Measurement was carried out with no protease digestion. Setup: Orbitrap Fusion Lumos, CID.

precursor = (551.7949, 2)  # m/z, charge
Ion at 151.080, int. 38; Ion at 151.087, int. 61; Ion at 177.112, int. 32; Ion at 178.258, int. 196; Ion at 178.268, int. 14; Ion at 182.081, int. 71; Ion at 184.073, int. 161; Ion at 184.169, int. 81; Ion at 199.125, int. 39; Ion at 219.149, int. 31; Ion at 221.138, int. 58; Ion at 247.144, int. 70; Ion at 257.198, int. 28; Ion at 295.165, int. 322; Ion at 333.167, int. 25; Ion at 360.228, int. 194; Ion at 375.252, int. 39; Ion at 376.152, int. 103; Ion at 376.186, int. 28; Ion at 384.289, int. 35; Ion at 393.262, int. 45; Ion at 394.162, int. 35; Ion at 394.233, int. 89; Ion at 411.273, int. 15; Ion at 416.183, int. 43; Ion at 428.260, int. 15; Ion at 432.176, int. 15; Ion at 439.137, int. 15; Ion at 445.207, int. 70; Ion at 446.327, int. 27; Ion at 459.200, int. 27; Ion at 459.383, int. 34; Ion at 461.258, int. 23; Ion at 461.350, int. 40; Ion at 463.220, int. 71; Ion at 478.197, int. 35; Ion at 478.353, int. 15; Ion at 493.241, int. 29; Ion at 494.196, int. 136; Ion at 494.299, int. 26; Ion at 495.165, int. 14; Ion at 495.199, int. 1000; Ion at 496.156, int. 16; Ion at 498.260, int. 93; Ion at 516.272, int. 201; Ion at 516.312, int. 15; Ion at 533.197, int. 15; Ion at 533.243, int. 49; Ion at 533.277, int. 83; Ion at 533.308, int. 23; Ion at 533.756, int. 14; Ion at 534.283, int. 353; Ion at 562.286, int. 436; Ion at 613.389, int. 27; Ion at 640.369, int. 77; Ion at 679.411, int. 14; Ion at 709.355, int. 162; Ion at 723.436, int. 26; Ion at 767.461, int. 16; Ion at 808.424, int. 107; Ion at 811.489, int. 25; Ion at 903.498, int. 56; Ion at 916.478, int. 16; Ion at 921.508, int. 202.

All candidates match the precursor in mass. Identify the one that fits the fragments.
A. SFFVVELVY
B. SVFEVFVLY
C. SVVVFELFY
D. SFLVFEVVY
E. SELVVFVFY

Candidate B, SVFEVFVLY. Matched ions (b and y): 4 for A, 10 for B, 3 for C, 2 for D and 2 for E.

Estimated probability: 99%
Ions assigned: 562.286: b5, 295.165: y2, 921.508: b8, 360.228: int. FVL, 709.355: b6, 808.424: b7, 394.233: y3, 640.369: y5, 463.220: b4, 182.081: y1, 445.207: b4-H2O, 903.498: b8-H2O, 376.186: int. VFE, 916.478: y7